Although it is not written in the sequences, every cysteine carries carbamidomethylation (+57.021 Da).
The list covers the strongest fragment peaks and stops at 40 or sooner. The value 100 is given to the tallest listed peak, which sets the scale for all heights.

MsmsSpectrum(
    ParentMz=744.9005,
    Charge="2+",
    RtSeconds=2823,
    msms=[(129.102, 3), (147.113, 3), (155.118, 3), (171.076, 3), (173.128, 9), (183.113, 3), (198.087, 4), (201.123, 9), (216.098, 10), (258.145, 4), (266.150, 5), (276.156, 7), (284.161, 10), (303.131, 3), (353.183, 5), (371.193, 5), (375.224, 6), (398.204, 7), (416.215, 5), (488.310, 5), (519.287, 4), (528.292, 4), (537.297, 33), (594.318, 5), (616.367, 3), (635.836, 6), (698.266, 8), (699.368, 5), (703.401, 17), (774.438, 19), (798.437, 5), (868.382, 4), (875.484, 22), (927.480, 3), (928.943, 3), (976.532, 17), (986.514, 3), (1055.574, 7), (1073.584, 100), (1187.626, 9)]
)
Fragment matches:
* 129.102 = y1-H2O
* 147.113 = y1
* 173.128 = a2
* 183.113 = b2-H2O
* 198.087 = TN-H2O internal
* 201.123 = b2
* 216.098 = TN internal
* 258.145 = y2-H2O
* 276.156 = y2
* 284.161 = b3-H2O
* 303.131 = STN internal
* 371.193 = PTTA internal
* 375.224 = y3
* 398.204 = b4-H2O
* 416.215 = b4
* 488.310 = y4
* 528.292 = y10-H2O++
* 537.297 = y10++
* 594.318 = y11++
* 616.367 = y5
* 635.836 = y12-H2O++
* 703.401 = y6
* 774.438 = y7
* 875.484 = y8
* 976.532 = y9
* 1055.574 = y10-H2O
* 1073.584 = y10
* 1187.626 = y11
Proposed peptide: LSTNPTTASQLVEK - 0.99
Molecular formula: C63H109N17O24
Calculated monoisotopic mass: 1487.7831 Da
Matched intensity: 87%
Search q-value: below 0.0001
Observed mass: 1487.786 Da
Order not shown by the fragments: L1-S2

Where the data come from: The material is from Lathyrus oleraceus. Conditions of this sample: material: chloroplast membrane fraction; extract: sucrose gradient membrane fraction, in-gel tryptic digest. Peptides were generated by digestion with trypsin. Measurements were performed with Orbitrap Eclipse as the instrument.